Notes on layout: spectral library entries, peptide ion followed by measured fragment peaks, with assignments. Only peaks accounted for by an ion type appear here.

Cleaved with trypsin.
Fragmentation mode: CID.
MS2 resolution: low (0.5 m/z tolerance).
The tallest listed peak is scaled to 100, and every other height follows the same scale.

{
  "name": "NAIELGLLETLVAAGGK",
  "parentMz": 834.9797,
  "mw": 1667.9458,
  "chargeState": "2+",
  "mass": [502.29,615.30,694.42,711.53,716.32,825.85,845.54,1054.43,1128.64,1337.69,1408.72,1409.72,1465.74],
  "i": [56,100,39,38,66,88,85,67,75,53,60,57,40],
  "label": ["y6","y7","b7-NH3","b7","y8","precursor-H2O++","y9","b10","y12","b13","b14","b14 iso1","b15"]
}
Confidence in the match: near certain, 99%